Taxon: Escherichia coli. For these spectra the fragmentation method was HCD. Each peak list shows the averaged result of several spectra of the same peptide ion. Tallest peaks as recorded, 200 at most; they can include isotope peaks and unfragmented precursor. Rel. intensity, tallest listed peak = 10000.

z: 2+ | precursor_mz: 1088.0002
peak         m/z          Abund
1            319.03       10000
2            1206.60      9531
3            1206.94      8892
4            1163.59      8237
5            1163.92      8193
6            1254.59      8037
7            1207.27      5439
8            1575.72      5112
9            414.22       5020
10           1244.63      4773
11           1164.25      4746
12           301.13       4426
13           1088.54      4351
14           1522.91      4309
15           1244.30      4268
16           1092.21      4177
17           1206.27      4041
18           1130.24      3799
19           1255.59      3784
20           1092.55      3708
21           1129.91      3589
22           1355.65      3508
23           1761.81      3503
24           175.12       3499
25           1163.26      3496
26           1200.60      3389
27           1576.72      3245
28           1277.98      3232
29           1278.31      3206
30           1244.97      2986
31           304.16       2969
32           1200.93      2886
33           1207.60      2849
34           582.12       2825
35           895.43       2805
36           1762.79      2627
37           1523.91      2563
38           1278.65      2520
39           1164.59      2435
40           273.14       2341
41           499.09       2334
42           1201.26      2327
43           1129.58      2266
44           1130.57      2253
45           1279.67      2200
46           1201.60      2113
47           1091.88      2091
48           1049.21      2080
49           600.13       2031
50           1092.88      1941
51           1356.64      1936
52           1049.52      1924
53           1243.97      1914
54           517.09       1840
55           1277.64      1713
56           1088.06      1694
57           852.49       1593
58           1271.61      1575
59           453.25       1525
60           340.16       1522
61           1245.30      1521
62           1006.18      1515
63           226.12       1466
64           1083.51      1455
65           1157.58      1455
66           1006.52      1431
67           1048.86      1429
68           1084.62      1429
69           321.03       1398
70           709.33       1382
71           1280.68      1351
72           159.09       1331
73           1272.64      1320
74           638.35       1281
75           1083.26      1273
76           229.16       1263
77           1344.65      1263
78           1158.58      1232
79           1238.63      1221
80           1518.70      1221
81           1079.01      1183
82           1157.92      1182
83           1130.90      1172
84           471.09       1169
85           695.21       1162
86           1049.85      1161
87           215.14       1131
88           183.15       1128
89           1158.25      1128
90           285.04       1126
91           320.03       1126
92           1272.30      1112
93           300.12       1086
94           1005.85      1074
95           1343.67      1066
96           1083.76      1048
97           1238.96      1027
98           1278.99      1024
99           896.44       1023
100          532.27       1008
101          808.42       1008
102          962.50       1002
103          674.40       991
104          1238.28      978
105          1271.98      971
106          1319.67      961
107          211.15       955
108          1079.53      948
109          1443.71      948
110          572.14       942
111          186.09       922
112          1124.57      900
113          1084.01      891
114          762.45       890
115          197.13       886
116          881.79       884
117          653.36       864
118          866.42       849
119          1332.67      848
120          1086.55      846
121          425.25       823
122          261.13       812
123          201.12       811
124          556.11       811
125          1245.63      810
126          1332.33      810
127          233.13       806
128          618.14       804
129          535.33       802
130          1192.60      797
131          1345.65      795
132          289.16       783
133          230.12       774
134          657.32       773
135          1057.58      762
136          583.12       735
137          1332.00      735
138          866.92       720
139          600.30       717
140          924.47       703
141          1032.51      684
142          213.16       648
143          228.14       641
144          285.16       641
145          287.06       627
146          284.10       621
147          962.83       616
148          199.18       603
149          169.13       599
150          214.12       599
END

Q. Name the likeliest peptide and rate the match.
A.
1. NWLWGYTPFDSVSFGENR | 0.99

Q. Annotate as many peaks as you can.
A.
159.09  imm W
175.12  y1
273.14  a2
284.10  b2-NH3
289.16  y2
301.13  b2
414.22  b3
600.30  b4
657.32  b5
709.33  y6
895.43  y8
896.44  y8 M+1
1079.01  parent-H2O++
1079.53  parent-H2O++ M+1
1254.59  y11
1255.59  y11 M+1
1355.65  y12
1356.64  y12 M+1
1518.70  y13
1575.72  y14
1576.72  y14 M+1
1761.81  y15
1762.79  y15 M+1

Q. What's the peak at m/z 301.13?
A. m/z 301.13 is labelled b2, which refers to the first 2 residues (NW), charge 1+.